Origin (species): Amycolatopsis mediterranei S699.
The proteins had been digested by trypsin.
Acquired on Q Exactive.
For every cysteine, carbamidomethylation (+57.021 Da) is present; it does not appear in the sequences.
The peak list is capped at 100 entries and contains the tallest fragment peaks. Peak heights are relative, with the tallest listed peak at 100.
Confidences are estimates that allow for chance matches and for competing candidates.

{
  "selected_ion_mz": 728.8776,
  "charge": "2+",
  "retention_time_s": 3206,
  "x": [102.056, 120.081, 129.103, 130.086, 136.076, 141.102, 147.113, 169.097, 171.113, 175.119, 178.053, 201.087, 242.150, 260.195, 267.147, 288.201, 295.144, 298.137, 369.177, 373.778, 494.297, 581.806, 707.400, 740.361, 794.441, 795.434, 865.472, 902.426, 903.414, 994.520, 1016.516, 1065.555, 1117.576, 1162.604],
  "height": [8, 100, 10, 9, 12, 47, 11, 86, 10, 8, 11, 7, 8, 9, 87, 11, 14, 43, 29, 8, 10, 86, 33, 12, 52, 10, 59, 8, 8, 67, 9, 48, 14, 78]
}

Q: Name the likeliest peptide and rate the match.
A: FFPAEASGGVAYLK
Est. probability: 0.99

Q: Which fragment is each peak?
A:
ion	m/z
y1 +K	147.11
y2 +L	260.20
y4 +AY	494.30
y7 +GGV	707.40
y8 +S	794.44
y9 +A	865.47
y10 +E	994.52
y11 +A	1065.56
y12 +P	1162.60
y12²⁺	581.81
b2 +FF	295.14
y1-H2O	129.10
y1-NH3	130.09
a2	267.15
int. PA-CO	141.10
int. PA	169.10
int. VA	171.11
int. AE	201.09
int. PAE	298.14
int. PAEA	369.18
immonium E	102.06
immonium F	120.08
immonium Y	136.08

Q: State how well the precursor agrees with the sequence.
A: Since the calculated m/z is 728.8772, the error works out to +0.6 ppm.